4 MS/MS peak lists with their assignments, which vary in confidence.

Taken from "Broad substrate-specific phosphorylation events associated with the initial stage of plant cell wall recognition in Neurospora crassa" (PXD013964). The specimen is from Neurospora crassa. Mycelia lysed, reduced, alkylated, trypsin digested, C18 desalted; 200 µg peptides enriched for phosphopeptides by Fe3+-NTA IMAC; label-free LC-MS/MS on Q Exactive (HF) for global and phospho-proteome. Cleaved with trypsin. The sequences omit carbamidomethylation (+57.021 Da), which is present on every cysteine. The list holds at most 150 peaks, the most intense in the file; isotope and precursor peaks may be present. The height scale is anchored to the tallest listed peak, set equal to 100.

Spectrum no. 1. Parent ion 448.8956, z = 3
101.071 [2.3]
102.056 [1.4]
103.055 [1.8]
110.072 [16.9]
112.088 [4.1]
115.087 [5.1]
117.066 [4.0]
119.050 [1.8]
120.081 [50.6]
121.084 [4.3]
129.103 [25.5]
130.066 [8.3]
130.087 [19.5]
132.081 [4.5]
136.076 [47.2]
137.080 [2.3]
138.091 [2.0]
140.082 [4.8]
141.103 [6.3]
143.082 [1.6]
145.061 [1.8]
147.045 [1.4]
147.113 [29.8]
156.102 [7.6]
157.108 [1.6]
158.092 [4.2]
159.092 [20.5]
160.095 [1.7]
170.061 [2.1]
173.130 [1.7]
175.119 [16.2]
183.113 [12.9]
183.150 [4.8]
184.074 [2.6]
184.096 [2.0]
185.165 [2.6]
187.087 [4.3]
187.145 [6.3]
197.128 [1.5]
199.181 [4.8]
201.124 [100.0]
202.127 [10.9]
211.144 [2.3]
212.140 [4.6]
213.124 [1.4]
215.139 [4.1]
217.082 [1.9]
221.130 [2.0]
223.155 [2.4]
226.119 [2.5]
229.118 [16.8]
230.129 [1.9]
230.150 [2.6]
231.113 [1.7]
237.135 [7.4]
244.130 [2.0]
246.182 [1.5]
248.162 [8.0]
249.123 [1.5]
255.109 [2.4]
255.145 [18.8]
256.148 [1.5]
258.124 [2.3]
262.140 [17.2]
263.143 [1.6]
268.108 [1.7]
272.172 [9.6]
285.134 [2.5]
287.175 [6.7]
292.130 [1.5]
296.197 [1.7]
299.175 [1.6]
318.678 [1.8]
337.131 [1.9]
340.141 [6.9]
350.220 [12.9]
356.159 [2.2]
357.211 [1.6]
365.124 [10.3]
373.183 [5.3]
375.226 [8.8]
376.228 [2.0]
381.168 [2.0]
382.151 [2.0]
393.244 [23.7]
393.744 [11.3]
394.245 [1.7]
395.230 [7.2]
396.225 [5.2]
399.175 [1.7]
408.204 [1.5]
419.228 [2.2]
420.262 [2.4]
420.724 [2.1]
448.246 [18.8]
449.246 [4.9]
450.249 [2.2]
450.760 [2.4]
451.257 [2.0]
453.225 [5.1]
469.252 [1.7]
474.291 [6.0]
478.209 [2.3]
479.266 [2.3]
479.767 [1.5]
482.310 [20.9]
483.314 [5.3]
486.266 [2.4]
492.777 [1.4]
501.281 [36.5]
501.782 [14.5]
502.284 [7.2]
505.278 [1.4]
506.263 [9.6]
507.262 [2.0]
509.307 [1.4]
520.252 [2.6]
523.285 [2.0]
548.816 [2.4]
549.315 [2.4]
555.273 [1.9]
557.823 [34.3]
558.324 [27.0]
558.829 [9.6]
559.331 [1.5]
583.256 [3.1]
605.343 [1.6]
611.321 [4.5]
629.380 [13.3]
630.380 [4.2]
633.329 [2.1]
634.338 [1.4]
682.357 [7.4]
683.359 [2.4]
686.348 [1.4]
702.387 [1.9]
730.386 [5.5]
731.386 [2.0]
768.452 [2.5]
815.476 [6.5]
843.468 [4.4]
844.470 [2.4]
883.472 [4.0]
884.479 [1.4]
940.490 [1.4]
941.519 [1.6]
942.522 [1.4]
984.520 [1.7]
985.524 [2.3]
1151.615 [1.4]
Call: NFHIFYQFTK
Match confidence: likely, 75%
Observed mass: 1343.665 Da
What each peak is:
- 101.071: Imm-Q
- 110.072: Imm-H
- 120.081: Imm-F
- 121.084: Imm-F isotope
- 129.103: y1-H2O+
- 130.087: y1-NH3+
- 136.076: Imm-Y
- 137.080: Imm-Y isotope
- 147.113: y1+
- 230.150: y2-H2O+
- 248.162: y2+
- 381.168: b3-H2O+
- 382.151: b3-NH3+
- 395.230: y3+
- 399.175: b3+
- 408.204: y6-H2O++
- 505.278: y4-H2O+
- 506.263: y4-NH3+
- 507.262: y4-NH3+ isotope
- 523.285: y4+
- 686.348: y5+

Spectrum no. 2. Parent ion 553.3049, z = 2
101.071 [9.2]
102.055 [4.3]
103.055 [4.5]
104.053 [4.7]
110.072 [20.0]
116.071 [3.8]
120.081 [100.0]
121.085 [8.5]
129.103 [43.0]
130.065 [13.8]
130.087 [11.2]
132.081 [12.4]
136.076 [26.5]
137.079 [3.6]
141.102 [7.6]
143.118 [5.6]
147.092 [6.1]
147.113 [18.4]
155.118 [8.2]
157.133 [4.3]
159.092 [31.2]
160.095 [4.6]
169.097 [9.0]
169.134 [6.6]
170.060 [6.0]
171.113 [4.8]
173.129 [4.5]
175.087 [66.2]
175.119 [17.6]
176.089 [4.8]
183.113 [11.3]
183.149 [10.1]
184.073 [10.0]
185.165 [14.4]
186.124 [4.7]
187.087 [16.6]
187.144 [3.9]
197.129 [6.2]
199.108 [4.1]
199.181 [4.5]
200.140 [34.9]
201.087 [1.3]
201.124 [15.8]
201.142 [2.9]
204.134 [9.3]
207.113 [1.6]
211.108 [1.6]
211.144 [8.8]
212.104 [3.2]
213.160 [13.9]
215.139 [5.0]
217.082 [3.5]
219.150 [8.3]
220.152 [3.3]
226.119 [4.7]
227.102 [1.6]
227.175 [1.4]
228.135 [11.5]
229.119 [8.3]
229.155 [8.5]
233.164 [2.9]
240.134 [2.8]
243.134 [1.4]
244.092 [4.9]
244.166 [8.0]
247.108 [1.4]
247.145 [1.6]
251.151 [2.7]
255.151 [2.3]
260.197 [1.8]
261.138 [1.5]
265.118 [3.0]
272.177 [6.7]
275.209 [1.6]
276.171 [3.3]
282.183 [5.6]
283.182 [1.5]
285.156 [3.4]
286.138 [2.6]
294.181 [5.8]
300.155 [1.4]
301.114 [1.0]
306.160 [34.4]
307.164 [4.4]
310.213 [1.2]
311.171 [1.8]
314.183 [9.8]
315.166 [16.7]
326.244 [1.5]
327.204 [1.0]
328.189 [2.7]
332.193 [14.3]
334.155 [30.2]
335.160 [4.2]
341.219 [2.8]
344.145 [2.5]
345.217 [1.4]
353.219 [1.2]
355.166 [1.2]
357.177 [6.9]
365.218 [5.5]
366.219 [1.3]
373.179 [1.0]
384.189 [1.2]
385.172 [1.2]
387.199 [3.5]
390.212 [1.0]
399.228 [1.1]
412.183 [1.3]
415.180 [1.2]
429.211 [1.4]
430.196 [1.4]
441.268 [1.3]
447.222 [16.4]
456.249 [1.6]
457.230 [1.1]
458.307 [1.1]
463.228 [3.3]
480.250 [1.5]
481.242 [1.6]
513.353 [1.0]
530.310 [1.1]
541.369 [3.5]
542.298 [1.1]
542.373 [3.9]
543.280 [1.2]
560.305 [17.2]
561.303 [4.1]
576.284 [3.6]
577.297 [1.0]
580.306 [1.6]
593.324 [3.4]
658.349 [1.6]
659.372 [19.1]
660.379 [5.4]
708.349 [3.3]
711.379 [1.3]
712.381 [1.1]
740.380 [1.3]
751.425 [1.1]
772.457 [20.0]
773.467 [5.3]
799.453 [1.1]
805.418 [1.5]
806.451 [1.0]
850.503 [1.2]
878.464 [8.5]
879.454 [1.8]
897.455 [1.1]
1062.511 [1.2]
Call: FWIVLDQGK
Match confidence: confident, 98%
Matched intensity: 43%; Source protein: ADP-ribosylation factor GTPase-activating protein (NCU02830, Q7SCI6); Residues: 681-689; Observed mass: 1104.595 Da
What each peak is:
- 101.071: Imm-Q
- 120.081: Imm-F
- 121.085: Imm-F isotope
- 129.103: y1-H2O+
- 130.087: y1-NH3+
- 147.113: y1+
- 159.092: Imm-W
- 160.095: Imm-W isotope
- 186.124: y2-H2O+
- 204.134: y2+
- 301.114: DQG internal
- 306.160: a2+
- 307.164: a2+ isotope
- 314.183: y3-H2O+
- 315.166: y3-NH3+
- 326.244: IVL internal
- 328.189: VLD internal
- 332.193: y3+
- 334.155: b2+
- 335.160: b2+ isotope
- 357.177: LDQ internal
- 429.211: y4-H2O+
- 430.196: y4-NH3+
- 441.268: IVLD internal
- 447.222: y4+
- 456.249: VLDQ internal
- 542.298: y5-H2O+
- 543.280: y5-NH3+
- 560.305: y5+
- 561.303: y5+ isotope
- 659.372: y6+
- 660.379: y6+ isotope
- 772.457: y7+
- 773.467: y7+ isotope

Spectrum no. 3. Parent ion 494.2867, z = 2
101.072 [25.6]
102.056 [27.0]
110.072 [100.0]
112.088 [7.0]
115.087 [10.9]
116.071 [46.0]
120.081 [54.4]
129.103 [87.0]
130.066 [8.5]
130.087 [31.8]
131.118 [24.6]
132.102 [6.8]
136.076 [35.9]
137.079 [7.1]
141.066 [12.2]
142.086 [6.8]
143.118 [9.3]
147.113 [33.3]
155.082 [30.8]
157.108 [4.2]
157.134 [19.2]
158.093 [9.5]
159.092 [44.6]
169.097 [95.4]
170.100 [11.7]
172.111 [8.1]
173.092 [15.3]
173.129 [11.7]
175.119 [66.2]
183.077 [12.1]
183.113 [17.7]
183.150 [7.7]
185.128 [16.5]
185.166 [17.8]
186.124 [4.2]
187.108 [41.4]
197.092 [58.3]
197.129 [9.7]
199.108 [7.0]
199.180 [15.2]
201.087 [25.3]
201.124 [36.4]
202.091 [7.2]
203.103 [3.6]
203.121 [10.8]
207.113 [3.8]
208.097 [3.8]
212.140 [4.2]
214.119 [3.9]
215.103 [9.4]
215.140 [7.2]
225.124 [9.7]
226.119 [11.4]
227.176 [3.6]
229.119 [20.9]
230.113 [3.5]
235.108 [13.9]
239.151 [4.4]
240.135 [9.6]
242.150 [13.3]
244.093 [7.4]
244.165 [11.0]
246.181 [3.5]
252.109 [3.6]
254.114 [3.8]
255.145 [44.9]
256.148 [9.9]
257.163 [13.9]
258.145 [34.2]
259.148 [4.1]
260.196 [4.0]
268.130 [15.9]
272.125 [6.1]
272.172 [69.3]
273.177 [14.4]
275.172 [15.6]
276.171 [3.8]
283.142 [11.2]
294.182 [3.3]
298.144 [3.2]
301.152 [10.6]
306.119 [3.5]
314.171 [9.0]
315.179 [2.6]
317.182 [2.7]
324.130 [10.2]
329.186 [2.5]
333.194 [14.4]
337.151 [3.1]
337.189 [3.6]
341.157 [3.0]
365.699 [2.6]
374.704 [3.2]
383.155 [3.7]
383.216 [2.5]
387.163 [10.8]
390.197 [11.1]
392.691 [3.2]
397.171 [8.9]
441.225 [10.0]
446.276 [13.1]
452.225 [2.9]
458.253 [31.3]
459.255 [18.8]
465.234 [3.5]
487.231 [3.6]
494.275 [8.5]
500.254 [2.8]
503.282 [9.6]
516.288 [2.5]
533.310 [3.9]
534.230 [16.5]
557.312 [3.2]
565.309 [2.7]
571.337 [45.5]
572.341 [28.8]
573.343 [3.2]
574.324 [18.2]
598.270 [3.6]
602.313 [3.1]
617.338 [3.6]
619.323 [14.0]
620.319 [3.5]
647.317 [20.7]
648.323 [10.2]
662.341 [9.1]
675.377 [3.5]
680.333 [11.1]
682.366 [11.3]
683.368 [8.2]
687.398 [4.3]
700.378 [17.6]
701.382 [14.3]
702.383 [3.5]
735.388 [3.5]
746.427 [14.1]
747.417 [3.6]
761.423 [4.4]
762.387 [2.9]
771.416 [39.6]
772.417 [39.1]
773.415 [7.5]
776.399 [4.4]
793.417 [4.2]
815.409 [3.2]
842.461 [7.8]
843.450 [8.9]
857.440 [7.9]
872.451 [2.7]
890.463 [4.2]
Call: LQATQWLK
Match confidence: likely, 80%
Observed mass: 986.559 Da
What each peak is:
- 101.072: Imm-Q
- 129.103: y1-H2O+
- 130.087: y1-NH3+
- 147.113: y1+
- 159.092: Imm-W
- 225.124: b2-NH3+
- 242.150: b2+
- 260.196: y2+
- 329.186: y5-H2O++
- 446.276: y3+
- 557.312: y4-NH3+
- 675.377: y5+
- 746.427: y6+
- 857.440: y7-NH3+

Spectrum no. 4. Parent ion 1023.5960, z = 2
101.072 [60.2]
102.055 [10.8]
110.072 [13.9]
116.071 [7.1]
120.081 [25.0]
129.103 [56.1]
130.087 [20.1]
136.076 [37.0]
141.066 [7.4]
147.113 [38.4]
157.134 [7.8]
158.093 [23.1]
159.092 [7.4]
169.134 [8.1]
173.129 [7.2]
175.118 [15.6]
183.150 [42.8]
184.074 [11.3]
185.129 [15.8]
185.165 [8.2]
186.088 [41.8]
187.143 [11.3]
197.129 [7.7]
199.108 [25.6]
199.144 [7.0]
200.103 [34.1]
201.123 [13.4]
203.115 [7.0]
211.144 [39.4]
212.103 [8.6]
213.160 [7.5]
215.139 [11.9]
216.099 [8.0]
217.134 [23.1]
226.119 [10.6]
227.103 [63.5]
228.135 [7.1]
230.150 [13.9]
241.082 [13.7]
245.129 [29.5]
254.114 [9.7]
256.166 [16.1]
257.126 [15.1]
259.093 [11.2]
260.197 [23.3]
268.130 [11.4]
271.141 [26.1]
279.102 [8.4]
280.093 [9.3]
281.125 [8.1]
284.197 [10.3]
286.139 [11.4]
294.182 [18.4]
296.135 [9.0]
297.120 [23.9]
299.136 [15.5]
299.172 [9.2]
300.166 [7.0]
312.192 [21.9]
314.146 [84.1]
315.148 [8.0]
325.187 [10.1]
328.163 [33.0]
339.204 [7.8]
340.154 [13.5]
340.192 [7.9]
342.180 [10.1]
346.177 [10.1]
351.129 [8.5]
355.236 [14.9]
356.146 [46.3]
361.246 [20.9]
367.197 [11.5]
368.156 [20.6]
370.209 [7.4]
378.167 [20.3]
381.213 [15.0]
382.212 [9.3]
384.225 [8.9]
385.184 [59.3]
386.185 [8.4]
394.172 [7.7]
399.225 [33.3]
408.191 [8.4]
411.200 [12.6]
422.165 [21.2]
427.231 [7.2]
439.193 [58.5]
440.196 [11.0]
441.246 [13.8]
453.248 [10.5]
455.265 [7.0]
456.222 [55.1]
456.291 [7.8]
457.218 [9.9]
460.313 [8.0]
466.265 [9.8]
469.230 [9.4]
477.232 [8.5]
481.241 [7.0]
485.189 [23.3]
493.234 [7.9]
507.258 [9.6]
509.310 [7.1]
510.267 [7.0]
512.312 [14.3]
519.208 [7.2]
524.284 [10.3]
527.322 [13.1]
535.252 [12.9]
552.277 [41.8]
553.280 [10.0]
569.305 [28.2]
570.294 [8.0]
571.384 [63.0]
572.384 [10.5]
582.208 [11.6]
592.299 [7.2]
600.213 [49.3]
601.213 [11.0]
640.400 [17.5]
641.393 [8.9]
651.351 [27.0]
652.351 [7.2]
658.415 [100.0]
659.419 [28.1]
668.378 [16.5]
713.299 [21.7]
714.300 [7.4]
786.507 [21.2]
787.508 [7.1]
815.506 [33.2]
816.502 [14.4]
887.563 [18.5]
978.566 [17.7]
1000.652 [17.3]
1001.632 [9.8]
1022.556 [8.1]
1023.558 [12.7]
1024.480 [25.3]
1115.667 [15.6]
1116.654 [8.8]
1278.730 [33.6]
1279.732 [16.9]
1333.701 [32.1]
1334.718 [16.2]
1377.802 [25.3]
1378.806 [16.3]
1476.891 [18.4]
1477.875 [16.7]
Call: unassigned
Observed mass: 2045.177 Da